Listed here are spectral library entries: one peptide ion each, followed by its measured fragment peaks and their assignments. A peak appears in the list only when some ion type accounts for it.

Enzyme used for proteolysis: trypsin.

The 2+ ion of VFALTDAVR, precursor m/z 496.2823
120.08 100% imm(F)
157.11 4% y1-H2O
158.09 2% y1-NH3
171.11 4% internal AV
175.12 10% y1
219.15 20% a2
247.14 12% b2
257.16 1% y2-NH3
318.18 4% b3
345.22 9% y3
460.25 3% y4
561.30 9% y5
674.38 8% y6
727.41 1% y7-H2O
745.42 22% y7
892.49 6% y8
P(correct): 99%

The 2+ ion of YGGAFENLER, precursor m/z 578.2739
120.08 21% imm(F)
136.08 100% imm(Y)
158.09 6% y1-NH3
175.12 20% y1
186.09 4% internal GGA
193.10 10% a2
200.14 3% internal NL-CO
203.08 2% b2-H2O
221.09 21% b2
228.13 2% internal NL
244.09 2% internal EN
276.13 2% internal GAF
277.12 2% internal FE
278.11 30% b3
287.13 3% y2-NH3
304.16 4% y2
321.16 7% a4
349.15 3% b4
391.16 2% internal FEN
417.25 2% y3
514.26 2% y4-NH3
531.29 16% y4
642.32 3% y5-H2O
660.33 19% y5
807.40 24% y6
878.44 7% y7
935.46 20% y8
992.48 34% y9
P(correct): 99%

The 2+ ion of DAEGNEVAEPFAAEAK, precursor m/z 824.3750
120.08 47% imm(F)
129.10 31% y1-H2O
147.11 21% y1
159.08 52% a2
169.06 13% b2-H2O
187.07 59% b2
218.15 22% y2
283.10 17% internal EGN-H2O
301.11 26% internal EGN
316.11 19% b3
316.16 25% internal PFA
329.18 15% y3-H2O
343.16 12% internal NEV
347.19 17% y3
387.20 22% internal PFAA
418.23 34% y4
470.15 15% b5-NH3
489.27 27% y5
516.24 36% internal PFAAE
587.28 20% internal PFAAEA
599.20 12% b6-NH3
733.39 100% y7
844.42 11% y8-H2O
862.43 24% y8
933.47 62% y9
1032.53 29% y10
P(correct): 99%

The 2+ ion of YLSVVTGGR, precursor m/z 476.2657
136.08 100% imm(Y)
158.09 9% y1-NH3
159.08 4% internal TG
159.11 5% internal SV-CO
169.10 3% internal SV-H2O
173.13 3% internal LS-CO
175.12 31% y1
187.11 4% internal SV
201.12 6% internal LS
249.16 47% a2
272.14 4% y3-NH3
277.15 13% b2
289.16 4% y3
346.18 9% b3-H2O
373.18 8% y4-NH3
390.21 13% y4
489.28 29% y5
588.35 9% y6
658.35 4% y7-NH3
675.38 60% y7
788.46 6% y8
P(correct): 99%

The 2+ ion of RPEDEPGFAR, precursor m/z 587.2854
120.08 36% imm(F)
127.09 11% internal PG-CO
155.08 13% internal PG
157.11 28% y1-H2O
158.09 27% y1-NH3
175.12 100% y1
229.13 9% y2-NH3
254.16 10% b2
305.14 7% b5-H2O^2+
481.20 10% b4-NH3
498.23 35% b4
509.23 9% y9^2+
547.30 52% y5
578.28 21% precursor-H2O^2+
578.77 69% precursor-NH3^2+
599.28 6% a5
627.27 17% b5
658.34 6% y6-H2O
676.34 30% y6
781.35 17% b7
791.37 11% y7
900.42 7% a8
920.41 8% y8
928.42 11% b8
971.46 11% a9
999.46 7% b9
1017.46 31% y9
P(correct): 99%

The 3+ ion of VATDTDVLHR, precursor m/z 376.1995
143.12 49% a2
158.09 10% y1-NH3
171.11 20% b2
175.12 100% y1
262.67 6% y4^2+
295.15 10% y2-NH3
312.18 41% y2
314.10 6% internal DTD-H2O
332.11 6% internal DTD
370.71 11% y6^2+
425.26 54% y3
428.22 6% y7^2+
433.15 6% internal TDTD
524.33 57% y4
639.36 37% y5
740.41 42% y6
837.42 6% y7-H2O
855.43 37% y7
P(correct): 99%